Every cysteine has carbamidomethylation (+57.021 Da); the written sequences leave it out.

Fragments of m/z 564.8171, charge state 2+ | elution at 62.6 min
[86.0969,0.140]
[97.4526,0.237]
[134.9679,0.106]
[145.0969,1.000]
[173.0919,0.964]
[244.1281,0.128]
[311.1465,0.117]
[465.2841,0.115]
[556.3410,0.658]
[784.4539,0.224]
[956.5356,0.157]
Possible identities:
1) TAATDLPALQK 90%
Modifications: none
Formula: C49H85N13O17
Calculated monoisotopic mass: 1127.6186 Da
From protein: WSC domain-containing protein (CHLRE_12g491952v5, A0A2K3D216)
Position in protein: 2365-2375
Taxon: Chlamydomonas reinhardtii
Neutral mass: 1127.620 Da
Order not shown by the fragments: T1-A2, D5-L6, P7-K11
Fragment ions: imm L/I 86.0969, a2 145.0969, b2 173.0919, b3 244.1281, y5 556.3410, y7 784.4539, y9 956.5356

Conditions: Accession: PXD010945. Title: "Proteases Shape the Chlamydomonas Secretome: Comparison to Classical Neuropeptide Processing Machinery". organism=Chlamydomonas reinhardtii. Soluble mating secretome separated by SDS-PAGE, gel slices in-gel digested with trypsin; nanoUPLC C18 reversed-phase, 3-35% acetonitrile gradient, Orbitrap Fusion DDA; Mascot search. Digest: trypsin. The measurements were made on Orbitrap Fusion.